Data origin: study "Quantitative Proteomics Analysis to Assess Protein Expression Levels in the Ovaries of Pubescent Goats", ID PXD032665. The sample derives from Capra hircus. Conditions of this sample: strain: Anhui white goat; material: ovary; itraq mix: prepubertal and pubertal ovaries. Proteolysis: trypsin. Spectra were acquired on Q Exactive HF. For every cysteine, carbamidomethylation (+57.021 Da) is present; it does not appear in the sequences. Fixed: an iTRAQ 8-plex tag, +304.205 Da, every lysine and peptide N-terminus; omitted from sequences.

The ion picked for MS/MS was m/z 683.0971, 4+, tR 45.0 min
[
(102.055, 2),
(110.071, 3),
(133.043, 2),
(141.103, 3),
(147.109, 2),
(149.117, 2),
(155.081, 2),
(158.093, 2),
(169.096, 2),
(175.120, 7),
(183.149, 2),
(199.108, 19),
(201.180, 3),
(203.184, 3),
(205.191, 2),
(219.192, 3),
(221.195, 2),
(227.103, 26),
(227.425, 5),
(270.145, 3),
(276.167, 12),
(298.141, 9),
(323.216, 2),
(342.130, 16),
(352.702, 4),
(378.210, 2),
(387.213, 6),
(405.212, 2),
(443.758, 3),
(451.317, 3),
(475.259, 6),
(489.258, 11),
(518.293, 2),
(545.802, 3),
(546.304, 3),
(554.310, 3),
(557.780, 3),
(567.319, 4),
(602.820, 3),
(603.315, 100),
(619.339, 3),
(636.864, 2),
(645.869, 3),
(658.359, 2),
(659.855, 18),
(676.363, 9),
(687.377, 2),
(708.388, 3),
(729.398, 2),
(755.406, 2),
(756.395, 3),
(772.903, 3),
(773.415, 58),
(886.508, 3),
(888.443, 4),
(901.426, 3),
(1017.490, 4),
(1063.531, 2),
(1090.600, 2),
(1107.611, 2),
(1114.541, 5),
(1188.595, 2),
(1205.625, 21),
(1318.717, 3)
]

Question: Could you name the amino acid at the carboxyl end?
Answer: It is arginine (R).

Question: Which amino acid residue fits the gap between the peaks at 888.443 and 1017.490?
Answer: Delta = 129.047; match: glutamate (E) (residue mass 129.043).

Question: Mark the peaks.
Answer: y1+ (175.12) | y2+ (276.17) | y3+ (405.21) | y4+ (518.29) | y5+ (619.34) | y6+ (676.36) | y7+ (773.42) | y7++ (387.21) | y8+ (888.44) | y9+ (1017.49) | y10+ (1114.54) | y10++ (557.78) | b4++ (352.70) | b6++ (489.26) | b7+ (1090.60) | b7++ (545.80) | b8+ (1205.63) | b8++ (603.32) | b9+ (1318.72) | b9++ (659.86) | b10++ (708.39) | b11++ (772.90) | y1-NH3+ (158.09) | y6-H2O+ (658.36) | y7-H2O+ (755.41) | y7-NH3+ (756.40) | y7-H2O++ (378.21) | b4-NH3+ (687.38) | b8-NH3+ (1188.60) | internal-AP-CO (141.10) | internal-PG (155.08) | internal-AP (169.10) | internal-PE-CO (199.11) | internal-PE (227.10) | internal-PEA (298.14) | internal-PED (342.13) | imm E (102.06) | imm C(cam) (133.04) | b7++ isotope (546.30)

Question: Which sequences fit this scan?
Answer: GRGELCLDLPEAPEDPGTLETR
Conf.: 0.99